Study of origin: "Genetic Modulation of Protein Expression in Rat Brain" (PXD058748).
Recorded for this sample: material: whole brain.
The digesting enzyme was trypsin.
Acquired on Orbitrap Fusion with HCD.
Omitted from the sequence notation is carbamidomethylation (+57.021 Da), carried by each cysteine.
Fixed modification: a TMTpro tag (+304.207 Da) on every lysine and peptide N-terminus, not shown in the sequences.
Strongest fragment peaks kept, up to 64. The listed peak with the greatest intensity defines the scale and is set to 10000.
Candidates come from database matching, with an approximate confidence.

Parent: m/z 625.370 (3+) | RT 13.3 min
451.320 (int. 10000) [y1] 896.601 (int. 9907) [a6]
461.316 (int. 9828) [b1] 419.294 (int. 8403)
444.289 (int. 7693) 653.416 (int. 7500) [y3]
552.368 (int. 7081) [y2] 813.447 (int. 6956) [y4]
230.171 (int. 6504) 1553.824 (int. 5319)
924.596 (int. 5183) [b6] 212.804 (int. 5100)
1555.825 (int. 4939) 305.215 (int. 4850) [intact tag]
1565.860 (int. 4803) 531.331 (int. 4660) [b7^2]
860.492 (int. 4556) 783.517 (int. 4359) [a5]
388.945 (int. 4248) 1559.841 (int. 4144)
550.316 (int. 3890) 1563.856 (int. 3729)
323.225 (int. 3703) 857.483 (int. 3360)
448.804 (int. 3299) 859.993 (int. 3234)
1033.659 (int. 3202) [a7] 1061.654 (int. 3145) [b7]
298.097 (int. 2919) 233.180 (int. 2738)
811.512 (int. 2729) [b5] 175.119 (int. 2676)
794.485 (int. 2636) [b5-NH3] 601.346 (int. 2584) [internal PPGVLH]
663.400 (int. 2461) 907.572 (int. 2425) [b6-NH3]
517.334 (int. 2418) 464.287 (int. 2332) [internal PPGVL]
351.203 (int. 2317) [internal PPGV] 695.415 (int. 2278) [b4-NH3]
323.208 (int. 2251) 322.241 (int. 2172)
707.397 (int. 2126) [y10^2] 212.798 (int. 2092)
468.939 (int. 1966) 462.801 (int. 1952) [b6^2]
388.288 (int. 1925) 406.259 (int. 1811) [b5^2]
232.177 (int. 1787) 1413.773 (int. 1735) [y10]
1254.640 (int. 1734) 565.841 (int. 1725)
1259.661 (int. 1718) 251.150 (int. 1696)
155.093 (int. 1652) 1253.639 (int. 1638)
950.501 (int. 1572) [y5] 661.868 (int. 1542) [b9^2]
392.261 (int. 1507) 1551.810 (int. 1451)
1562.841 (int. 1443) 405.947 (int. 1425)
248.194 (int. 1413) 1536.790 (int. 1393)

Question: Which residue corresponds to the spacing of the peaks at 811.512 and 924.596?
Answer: The distance between the peaks is 113.084, which fits the residue mass of leucine or isoleucine (L/I), 113.084.

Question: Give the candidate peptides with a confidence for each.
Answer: RPPGVLHCTTK
Chance of being right: 0.99
Not ruled out: none

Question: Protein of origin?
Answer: 2',3'-cyclic-nucleotide 3'-phosphodiesterase (Cnp, P13233), residues 244 to 254.